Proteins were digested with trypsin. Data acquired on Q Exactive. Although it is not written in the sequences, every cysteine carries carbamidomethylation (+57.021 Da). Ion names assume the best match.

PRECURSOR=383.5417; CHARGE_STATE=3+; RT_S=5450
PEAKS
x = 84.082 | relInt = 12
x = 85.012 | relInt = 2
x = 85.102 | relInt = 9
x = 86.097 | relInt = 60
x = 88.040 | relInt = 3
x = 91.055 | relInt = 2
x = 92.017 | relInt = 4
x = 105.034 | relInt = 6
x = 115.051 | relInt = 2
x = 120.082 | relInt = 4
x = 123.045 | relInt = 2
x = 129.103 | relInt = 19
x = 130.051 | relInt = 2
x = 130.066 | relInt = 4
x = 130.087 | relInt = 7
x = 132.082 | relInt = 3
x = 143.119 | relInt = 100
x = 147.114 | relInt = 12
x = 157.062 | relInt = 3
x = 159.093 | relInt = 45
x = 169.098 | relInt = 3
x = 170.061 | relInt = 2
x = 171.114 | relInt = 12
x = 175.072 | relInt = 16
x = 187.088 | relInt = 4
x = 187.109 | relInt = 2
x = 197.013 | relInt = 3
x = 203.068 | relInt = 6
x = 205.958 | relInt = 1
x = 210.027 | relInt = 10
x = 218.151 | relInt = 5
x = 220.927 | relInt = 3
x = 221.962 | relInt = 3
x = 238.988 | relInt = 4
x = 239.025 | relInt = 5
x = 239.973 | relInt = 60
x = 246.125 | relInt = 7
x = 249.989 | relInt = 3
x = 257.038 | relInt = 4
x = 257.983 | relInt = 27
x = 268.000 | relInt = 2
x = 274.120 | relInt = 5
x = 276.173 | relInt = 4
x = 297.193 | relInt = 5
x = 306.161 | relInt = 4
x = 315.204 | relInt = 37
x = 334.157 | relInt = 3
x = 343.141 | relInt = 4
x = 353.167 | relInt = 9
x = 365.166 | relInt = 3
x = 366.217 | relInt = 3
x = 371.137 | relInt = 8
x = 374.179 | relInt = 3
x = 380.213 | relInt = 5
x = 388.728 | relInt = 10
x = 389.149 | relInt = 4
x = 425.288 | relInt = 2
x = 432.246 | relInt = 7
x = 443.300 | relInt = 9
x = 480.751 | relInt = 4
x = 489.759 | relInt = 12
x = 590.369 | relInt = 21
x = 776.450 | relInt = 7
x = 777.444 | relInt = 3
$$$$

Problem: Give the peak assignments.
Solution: 143.119: a_2; 86.097: L/I immonium; 159.093: W immonium; 315.204: y_3; 590.369: y_5; 129.103: y_1-H2O; 175.072: internal DS-CO; 84.082: K-NH3 immonium; 489.759: y_8(2+); 147.114: y_1; 171.114: b_2; 388.728: y_6(2+); 443.300: y_4; 371.137: internal DSW-H2O; 432.246: y_7(2+); 776.450: y_6; 130.087: y_1-NH3; 246.125: internal SW-CO; 203.068: internal DS; 297.193: y_3-H2O; 218.151: y_2; 380.213: y_6-NH3(2+); 274.120: internal SW; 276.173: internal FK; 480.751: y_8-H2O(2+); 120.082: F immonium; 306.161: internal WF-CO; 389.149: internal DSW; 88.040: D immonium; 334.157: internal WF; 169.098: internal PA; 425.288: y_4-H2O

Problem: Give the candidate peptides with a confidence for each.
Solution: {"GLDSWFKPAK": 0.99}

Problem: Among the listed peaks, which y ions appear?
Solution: y1, y2, y3, y4, y5, y6, y7 and y8.

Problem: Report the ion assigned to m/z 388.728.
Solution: m/z 388.728 is labelled y_6(2+), which refers to the last 6 residues (WFKPAK), charge 2+.